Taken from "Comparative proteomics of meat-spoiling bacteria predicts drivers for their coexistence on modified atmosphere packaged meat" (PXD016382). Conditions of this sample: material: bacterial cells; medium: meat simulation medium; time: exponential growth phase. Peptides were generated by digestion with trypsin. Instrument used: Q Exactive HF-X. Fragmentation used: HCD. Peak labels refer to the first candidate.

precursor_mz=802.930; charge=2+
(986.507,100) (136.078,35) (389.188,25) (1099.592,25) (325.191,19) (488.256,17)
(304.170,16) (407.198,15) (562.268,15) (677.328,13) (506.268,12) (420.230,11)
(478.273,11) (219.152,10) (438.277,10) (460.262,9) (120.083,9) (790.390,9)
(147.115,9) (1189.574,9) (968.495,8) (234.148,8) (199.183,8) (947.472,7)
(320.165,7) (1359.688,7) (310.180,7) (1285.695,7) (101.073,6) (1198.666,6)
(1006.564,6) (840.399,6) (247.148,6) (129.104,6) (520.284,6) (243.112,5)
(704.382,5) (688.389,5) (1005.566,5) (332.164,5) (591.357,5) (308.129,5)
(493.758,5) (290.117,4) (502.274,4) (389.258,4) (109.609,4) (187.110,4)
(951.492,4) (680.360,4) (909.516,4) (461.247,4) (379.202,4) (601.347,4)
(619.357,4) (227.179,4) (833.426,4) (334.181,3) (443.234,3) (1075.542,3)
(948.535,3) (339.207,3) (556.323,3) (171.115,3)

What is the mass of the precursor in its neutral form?
Computed: 1603.845 Da. Method: (m/z − 1.00728) × 2.

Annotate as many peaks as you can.
mz,ion
129.104,a2
136.078,Imm-Y
147.115,y1
187.110,internal SV
290.117,internal GYS-H2O
308.129,internal GYS
310.180,y2
320.165,b3
379.202,a4
389.188,b4-H2O
407.198,b4
478.273,a5
488.256,b5-H2O
493.758,y8++
506.268,b5
562.268,y4
591.357,a6
601.347,b6-H2O
619.357,b6
790.390,y6
968.495,y8-H2O
986.507,y8
1099.592,y9
1198.666,y10
1285.695,y11

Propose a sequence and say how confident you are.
{"VGYSVIPVLDHDYK": 0.99}